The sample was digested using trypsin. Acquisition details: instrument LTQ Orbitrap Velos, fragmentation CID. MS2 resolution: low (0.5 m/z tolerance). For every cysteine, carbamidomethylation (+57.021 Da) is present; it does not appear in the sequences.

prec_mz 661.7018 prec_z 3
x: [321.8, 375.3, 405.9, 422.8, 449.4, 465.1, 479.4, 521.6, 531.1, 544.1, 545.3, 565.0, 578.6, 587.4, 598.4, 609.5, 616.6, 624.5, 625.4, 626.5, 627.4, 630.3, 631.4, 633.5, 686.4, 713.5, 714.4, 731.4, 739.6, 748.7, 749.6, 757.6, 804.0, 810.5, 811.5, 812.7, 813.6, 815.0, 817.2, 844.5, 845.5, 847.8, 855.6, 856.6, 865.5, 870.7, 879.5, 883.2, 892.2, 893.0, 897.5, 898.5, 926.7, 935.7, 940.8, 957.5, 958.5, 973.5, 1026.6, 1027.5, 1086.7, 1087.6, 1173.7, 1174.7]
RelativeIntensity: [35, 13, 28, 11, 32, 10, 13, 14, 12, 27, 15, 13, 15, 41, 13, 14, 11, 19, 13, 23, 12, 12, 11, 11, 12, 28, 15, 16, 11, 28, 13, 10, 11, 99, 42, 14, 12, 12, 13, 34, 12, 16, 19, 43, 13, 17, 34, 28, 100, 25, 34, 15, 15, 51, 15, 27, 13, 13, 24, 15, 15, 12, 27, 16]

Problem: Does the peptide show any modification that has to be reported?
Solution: None to report.

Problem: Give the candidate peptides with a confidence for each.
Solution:
* ISASESRLIESPAPGIISR, probability 99%

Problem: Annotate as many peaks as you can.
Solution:
mz,ion
892.2,y17++
810.5,y8
935.7,y18++
856.6,y16++
811.5,y8 M+1
587.4,b11++
321.8,y6++
897.5,y9
844.5,b8
449.4,y9++
713.5,y7
748.7,y14++ or b15++
405.9,y8++
544.1,b10++
957.5,b9
1173.7,b11
1026.6,y10
731.4,b7
1174.7,b11 M+1
714.4,y7 M+1
1086.7,b10
898.5,y9 M+1
1027.5,y10 M+1
958.5,b9 M+1
375.3,y3
479.4,b9++
1087.6,b10 M+1
845.5,b8 M+1
422.8,b8++
739.6,b15-H2O++ or y14-H2O++

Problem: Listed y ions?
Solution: y3, y6, y7, y8, y9, y10, y16, y17 and y18.

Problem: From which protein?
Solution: ATP synthase subunit alpha, chloroplastic (atpA, P56757), residues 122 to 140.

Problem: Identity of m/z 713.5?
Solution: The peak at m/z 713.5 is y7: the last 7 residues (APGIISR), charge 1+.